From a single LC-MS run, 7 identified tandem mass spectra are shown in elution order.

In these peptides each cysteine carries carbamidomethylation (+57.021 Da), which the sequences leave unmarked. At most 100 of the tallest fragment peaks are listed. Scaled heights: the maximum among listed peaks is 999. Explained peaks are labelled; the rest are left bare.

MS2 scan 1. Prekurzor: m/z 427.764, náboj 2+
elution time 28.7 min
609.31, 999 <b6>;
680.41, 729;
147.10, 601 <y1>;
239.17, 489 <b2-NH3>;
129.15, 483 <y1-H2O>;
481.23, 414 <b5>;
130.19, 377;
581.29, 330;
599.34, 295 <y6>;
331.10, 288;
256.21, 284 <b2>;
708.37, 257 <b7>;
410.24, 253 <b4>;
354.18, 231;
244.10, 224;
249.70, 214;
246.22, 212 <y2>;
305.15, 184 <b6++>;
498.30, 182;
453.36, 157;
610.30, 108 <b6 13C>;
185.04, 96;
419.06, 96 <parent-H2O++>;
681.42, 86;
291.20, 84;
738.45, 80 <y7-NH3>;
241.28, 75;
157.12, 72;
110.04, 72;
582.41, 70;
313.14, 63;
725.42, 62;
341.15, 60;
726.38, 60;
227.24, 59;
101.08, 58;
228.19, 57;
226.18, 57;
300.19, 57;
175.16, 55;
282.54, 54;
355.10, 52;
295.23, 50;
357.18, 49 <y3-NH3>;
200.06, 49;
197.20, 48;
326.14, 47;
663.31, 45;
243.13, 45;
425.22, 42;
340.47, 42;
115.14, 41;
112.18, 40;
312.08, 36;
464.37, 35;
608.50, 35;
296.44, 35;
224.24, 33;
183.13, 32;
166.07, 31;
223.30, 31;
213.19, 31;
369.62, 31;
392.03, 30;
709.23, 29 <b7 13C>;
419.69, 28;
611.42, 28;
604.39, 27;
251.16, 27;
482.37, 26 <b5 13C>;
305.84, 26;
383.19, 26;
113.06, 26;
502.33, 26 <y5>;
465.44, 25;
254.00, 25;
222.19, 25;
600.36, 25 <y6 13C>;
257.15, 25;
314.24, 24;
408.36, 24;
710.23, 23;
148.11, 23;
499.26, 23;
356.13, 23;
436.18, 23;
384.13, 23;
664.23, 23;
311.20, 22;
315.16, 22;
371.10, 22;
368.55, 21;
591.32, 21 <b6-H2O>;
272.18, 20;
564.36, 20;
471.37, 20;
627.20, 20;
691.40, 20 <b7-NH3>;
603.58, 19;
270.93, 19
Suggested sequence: VRPGAQVK
ID confidence: 99%
Also possible: nothing close

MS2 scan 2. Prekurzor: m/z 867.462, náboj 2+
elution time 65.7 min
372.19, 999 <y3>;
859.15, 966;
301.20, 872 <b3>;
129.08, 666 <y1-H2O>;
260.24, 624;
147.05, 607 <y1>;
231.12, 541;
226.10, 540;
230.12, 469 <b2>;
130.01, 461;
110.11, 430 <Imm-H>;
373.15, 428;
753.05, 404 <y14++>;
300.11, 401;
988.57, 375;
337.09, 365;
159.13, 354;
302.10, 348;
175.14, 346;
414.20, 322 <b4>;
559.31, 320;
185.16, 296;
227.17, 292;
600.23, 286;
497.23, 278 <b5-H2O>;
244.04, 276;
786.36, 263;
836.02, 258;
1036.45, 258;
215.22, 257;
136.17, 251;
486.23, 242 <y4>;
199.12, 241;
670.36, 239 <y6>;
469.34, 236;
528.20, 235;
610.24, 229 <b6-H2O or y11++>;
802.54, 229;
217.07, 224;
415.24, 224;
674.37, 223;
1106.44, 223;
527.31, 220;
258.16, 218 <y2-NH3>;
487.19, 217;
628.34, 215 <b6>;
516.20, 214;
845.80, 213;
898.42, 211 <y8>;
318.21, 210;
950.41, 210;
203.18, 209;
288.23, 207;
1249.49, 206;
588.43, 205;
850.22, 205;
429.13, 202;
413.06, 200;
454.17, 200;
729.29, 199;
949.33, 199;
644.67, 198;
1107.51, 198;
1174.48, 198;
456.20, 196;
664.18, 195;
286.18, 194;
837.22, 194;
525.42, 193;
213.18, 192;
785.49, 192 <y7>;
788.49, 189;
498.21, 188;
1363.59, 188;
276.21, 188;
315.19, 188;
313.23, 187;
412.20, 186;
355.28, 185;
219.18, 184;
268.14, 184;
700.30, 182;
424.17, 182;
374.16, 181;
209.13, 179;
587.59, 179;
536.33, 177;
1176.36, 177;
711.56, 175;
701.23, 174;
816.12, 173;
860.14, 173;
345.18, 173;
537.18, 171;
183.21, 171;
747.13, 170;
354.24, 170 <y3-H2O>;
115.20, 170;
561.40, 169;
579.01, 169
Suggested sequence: NDALTLAHIDALNPQK
ID confidence: 98%
Also possible: nothing close

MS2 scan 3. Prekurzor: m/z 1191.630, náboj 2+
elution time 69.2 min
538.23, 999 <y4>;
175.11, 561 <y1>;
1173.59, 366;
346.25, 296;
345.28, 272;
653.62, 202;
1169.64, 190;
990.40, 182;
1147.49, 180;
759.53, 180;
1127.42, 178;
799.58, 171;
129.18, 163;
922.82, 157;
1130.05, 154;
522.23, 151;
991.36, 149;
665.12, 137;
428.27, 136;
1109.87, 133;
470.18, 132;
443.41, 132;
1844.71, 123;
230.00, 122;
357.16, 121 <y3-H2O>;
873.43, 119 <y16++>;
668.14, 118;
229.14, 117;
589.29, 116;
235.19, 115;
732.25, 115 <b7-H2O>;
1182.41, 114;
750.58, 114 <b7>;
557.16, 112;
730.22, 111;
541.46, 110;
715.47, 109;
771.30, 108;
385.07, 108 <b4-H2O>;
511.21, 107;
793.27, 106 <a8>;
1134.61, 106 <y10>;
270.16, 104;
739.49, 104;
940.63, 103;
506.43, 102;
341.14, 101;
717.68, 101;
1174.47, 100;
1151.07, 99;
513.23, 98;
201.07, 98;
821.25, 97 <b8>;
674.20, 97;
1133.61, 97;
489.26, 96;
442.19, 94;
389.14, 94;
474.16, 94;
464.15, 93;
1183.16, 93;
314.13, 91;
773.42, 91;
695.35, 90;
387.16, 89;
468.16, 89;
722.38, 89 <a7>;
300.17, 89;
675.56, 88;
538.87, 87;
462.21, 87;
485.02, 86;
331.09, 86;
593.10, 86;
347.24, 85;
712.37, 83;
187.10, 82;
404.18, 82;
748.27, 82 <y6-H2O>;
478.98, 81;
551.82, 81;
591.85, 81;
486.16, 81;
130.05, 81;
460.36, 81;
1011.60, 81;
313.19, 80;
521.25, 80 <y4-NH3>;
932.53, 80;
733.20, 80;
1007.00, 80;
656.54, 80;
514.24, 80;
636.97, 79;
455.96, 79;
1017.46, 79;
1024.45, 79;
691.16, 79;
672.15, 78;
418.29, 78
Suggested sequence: VAMTPHIAAVTRPAEAIDYISR
ID confidence: 90%
Also possible: nothing close

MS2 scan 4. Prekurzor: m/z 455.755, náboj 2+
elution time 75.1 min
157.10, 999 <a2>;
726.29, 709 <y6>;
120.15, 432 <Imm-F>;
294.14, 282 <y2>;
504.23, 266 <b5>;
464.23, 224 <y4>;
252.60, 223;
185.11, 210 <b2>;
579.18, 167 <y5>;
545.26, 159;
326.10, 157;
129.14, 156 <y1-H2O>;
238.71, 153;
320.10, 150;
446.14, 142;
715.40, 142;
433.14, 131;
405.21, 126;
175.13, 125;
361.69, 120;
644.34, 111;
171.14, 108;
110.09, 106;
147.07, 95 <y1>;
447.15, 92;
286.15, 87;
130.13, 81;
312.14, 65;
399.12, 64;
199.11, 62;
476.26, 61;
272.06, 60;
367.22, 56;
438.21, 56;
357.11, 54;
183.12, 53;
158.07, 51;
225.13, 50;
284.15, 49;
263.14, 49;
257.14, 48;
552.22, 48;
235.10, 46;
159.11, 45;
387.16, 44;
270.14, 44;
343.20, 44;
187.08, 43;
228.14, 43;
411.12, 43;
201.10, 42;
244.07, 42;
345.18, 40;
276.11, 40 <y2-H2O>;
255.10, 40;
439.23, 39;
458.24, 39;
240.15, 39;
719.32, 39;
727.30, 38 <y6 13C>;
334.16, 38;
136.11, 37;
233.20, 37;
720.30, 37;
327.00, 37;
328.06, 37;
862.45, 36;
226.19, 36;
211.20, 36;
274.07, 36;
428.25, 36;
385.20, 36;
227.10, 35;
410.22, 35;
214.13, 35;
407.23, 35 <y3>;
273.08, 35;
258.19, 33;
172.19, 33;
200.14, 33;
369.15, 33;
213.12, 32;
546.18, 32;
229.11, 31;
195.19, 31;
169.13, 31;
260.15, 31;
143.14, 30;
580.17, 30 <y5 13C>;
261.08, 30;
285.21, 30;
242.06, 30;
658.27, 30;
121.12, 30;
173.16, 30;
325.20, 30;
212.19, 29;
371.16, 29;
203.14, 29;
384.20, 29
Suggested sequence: AIFDGLFK
ID confidence: 99%
Also possible: nothing close

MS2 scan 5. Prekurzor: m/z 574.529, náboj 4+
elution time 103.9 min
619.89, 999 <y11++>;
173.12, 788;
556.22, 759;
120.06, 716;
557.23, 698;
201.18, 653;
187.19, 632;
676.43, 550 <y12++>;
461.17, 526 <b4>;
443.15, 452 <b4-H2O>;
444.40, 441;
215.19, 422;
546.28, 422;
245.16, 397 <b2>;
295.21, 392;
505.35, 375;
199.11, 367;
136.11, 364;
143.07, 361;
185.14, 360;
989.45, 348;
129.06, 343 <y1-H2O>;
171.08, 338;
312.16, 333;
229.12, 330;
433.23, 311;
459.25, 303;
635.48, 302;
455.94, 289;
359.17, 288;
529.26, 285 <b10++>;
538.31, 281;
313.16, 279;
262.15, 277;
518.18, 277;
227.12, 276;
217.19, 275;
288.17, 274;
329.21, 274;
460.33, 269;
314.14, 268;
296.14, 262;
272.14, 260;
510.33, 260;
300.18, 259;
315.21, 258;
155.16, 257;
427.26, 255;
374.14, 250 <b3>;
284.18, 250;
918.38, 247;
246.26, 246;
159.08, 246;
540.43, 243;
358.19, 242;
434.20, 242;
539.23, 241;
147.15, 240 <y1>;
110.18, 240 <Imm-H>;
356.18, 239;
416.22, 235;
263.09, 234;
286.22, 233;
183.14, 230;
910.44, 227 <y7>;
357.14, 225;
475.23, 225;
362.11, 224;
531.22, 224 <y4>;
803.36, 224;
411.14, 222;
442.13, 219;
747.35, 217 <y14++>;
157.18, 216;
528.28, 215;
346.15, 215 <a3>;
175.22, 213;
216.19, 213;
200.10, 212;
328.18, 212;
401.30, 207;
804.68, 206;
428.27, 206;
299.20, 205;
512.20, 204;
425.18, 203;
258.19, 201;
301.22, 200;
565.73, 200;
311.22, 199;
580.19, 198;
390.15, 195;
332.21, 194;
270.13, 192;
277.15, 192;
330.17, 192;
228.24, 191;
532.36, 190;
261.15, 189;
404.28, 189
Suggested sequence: EDESILDAALSAGIHLEHSCK
ID confidence: 99%
Also possible: nothing close

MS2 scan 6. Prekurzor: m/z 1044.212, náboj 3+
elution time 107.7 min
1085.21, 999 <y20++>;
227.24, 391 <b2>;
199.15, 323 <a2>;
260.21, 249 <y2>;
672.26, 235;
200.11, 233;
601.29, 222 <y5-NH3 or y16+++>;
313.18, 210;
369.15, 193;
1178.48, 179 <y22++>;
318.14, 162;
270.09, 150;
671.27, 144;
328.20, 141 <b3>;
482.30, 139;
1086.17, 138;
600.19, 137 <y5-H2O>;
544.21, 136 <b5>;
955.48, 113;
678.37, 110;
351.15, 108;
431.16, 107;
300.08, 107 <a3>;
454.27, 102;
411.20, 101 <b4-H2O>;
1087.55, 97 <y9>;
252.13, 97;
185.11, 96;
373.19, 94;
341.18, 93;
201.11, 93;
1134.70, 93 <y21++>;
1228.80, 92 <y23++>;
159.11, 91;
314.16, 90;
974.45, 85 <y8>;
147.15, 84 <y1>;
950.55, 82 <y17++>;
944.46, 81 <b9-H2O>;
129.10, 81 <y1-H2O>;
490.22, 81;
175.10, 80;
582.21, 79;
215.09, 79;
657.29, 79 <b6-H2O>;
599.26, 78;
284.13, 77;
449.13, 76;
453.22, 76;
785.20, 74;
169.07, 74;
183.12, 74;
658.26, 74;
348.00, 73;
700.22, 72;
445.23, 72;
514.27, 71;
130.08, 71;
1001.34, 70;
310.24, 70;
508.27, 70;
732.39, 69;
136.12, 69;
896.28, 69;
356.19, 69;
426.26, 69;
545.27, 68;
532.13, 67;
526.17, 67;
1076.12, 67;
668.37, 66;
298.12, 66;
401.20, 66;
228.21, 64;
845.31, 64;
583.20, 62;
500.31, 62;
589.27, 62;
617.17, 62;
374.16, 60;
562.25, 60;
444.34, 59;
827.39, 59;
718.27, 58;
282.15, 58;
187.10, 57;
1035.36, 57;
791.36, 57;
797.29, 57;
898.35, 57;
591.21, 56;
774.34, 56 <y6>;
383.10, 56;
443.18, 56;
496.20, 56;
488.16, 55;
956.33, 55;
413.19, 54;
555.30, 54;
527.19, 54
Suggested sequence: LLTTDMTSVPATVIGEEVADLSLRENDIK
ID confidence: 99%
Also possible: nothing close

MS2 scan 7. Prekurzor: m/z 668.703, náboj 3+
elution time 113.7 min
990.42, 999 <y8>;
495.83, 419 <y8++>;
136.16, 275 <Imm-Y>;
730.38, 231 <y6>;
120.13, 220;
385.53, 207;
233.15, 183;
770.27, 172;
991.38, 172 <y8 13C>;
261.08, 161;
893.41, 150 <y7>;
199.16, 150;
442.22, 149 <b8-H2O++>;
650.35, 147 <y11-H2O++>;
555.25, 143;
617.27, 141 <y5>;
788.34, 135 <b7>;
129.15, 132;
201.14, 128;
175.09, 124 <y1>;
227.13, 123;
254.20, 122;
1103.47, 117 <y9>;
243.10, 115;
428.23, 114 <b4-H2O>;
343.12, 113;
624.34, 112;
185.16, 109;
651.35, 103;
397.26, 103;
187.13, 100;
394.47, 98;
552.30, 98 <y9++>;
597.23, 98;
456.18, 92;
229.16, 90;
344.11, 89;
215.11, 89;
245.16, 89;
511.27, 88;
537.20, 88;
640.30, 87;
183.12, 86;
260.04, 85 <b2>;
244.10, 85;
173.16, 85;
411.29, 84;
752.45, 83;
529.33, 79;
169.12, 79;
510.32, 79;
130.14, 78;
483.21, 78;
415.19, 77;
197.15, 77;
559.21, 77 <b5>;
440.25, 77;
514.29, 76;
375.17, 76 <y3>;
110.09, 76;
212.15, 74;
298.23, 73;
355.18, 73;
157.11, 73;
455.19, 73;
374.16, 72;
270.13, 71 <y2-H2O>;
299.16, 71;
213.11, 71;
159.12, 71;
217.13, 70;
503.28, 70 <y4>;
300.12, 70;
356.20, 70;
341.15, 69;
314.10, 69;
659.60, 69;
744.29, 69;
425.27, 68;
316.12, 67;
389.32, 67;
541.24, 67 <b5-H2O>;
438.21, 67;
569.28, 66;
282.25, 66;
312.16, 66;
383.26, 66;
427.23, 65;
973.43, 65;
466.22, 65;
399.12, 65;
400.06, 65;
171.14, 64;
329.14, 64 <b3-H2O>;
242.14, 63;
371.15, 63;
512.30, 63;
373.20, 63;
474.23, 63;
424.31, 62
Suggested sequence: MQSVLQTLLPYLNQSLR
ID confidence: 99%
Also possible: nothing close

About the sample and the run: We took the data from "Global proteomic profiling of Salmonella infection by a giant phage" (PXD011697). The sample was taken from Salmonella phage SPN3US. Conditions of this sample: material: cells; medium: M9CA medium with glucose. The protease here was trypsin. Acquisition instrument: Orbitrap Fusion Lumos. MS2 resolution: low (0.5 m/z tolerance).